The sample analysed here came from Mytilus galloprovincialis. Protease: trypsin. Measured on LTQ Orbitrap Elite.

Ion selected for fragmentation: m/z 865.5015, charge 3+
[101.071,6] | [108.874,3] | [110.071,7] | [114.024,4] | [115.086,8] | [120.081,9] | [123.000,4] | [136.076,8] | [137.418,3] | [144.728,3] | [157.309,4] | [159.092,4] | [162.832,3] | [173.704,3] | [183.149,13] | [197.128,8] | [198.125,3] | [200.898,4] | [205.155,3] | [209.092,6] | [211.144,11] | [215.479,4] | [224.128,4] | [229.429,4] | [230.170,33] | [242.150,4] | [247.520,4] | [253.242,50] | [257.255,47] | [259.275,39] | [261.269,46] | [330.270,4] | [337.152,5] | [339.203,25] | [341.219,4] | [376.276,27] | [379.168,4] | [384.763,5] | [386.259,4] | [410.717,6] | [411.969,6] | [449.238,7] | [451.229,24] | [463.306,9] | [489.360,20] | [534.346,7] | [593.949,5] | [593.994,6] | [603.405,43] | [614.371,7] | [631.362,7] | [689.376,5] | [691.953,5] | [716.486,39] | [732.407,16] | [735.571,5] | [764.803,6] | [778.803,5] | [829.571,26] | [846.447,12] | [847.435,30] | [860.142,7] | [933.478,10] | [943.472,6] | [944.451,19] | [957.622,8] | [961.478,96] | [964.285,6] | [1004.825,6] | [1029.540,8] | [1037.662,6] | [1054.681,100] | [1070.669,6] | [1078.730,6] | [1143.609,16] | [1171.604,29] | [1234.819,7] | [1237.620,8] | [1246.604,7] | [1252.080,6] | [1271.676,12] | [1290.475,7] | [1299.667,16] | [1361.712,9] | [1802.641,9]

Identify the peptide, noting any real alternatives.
{"DGTK[+229.1629]TDNPIQLQPQLINLK[+229.1629]": "very high"}

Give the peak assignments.
376.276 y1, 489.360 y2, 603.405 y3, 716.486 y4, 829.571 y5, 957.622 y6, 1054.681 y7, 631.362 b4, 732.407 b5, 847.435 b6, 961.478 b7, 1171.604 b9, 1299.667 b10, 1037.662 y7-NH3, 943.472 b7-H2O, 944.451 b7-NH3, 933.478 a7, 1271.676 a10, 183.149 internal PI-CO, 211.144 internal PI, 242.150 internal IQ, 339.203 internal PIQ, 341.219 internal LIN, 101.071 immonium Q, 230.170 cleaved tag

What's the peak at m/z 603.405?
The m/z 603.405 peak is y3, meaning the last 3 residues (NLK), charge 1+.

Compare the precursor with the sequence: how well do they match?
The m/z should be 865.5021 in theory, so the error is -0.7 ppm.